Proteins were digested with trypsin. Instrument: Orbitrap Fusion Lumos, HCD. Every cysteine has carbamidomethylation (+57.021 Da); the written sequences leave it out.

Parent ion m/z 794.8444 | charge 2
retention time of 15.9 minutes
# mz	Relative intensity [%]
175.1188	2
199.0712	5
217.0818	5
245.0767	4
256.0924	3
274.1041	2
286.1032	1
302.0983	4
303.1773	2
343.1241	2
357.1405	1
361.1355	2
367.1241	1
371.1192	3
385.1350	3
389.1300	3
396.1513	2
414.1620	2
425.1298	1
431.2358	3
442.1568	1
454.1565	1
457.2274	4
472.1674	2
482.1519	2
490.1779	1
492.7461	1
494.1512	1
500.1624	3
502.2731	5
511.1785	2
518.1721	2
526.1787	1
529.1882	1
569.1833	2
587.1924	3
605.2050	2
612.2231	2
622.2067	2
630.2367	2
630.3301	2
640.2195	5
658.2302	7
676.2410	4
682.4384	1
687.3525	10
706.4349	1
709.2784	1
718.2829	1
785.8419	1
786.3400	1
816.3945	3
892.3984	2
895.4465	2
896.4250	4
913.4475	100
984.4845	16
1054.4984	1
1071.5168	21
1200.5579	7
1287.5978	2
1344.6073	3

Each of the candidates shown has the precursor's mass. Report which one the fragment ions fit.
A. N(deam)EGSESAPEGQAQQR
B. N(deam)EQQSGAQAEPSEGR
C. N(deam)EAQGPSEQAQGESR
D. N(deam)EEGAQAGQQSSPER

N(deam)EGSESAPEGQAQQR, listed as A. Matches among the b and y ions: 21 for A, 3 for B, 3 for C and 4 for D.

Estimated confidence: high
Peak assignments: 913.4475 is y(8); 1071.5168 is y(10); 984.4845 is y(9); 687.3525 is y(6); 1200.5579 is y(11); 658.2302 is b(7)-H2O; 217.0818 is a(2); 502.2731 is y(4); 457.2274 is y(8)²⁺; 245.0767 is b(2); 302.0983 is b(3); 676.2410 is b(7); 896.4250 is y(8)-NH3; 500.1624 is b(5)-H2O; 371.1192 is b(4)-H2O; 587.1924 is b(6)-H2O; 389.1300 is b(4); 431.2358 is y(3); 816.3945 is y(7); 1344.6073 is y(13); 361.1355 is a(4); 175.1188 is y(1); 303.1773 is y(2); 518.1721 is b(5); 605.2050 is b(6); 630.3301 is y(5); 274.1041 is a(3); 1287.5978 is y(12); 492.7461 is y(9)²⁺; 786.3400 is prec-H2O²⁺+i; 785.8419 is prec-H2O²⁺; 490.1779 is a(5); 1054.4984 is y(10)-NH3